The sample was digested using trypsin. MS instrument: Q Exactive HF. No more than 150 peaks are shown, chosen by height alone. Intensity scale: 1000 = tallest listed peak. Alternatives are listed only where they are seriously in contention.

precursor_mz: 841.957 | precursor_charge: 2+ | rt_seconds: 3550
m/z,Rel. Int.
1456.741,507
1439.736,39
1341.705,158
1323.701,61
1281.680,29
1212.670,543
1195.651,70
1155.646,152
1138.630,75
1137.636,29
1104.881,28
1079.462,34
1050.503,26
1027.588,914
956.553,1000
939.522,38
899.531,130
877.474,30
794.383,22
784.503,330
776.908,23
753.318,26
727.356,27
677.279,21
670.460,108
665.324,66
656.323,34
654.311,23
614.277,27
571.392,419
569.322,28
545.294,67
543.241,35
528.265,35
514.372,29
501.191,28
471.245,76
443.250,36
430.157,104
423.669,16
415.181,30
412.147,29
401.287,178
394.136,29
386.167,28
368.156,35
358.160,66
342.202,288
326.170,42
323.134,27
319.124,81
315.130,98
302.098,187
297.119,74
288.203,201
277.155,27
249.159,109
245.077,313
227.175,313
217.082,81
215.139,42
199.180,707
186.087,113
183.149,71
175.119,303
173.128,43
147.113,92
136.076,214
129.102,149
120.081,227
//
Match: ILDEGQAGDNVGLLLR
Est. probability: 99%
Modified residues: none | Molecular formula: C72H123N21O25 | Calculated monoisotopic mass: 1681.8999 Da | Share of listed intensity explained: 82% | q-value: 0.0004 | Precursor neutral mass: 1681.899 Da | Order not shown by the fragments: none
Fragment annotation:
y1 175.119
internal GQ 186.087
a2 199.180
internal DE-CO 217.082
b2 227.175
internal DE 245.077
y2 288.203
internal EGQ-H2O 297.119
internal DEG 302.098
internal EGQ 315.130
b3 342.202
internal LDE 358.160
internal EGQA 386.167
y3 401.287
internal LDEG 415.181
internal DEGQ 430.157
a4 443.250
b4 471.245
y4 514.372
b5 528.265
y11-H2O^2 569.322
y5 571.392
b6 656.323
y6 670.460
b7 727.356
y15-NH3^2 776.908
y7 784.503
y8 899.531
y9-NH3 939.522
y9 956.553
y10 1027.588
y11-H2O 1137.636
y11-NH3 1138.630
y11 1155.646
y12-NH3 1195.651
y12 1212.670
y13-H2O 1323.701
y13 1341.705
y14 1456.741